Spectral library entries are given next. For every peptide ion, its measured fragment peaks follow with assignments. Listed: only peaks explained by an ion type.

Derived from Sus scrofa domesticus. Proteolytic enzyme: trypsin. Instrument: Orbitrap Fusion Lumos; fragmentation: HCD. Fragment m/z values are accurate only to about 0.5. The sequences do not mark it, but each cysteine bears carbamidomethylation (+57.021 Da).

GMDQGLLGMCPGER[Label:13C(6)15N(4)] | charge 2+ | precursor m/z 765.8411
mz:304.08 ab:11 <b3>
mz:314.15 ab:51 <y2>
mz:450.12 ab:6 <y4-H2O>
mz:468.23 ab:21 <y4>
mz:574.17 ab:7 <a6>
mz:584.17 ab:7 <b6-H2O>
mz:585.15 ab:8 <b6-NH3>
mz:602.27 ab:16 <b6>
mz:628.19 ab:18 <y5>
mz:715.34 ab:7 <b7>
mz:759.25 ab:14 <y6>
mz:816.28 ab:100 <y7>
mz:817.23 ab:32 <y7 isotope>
mz:912.30 ab:9 <y8-NH3>
mz:929.36 ab:72 <y8>
mz:930.34 ab:26 <y8 isotope>
mz:1025.40 ab:14 <y9-NH3>
mz:1026.38 ab:10 <y9-NH3 isotope>
mz:1042.37 ab:16 <y9>
mz:1043.47 ab:11 <y9 isotope>
mz:1099.42 ab:33 <y10>
mz:1100.47 ab:22 <y10 isotope>
Match confidence: confident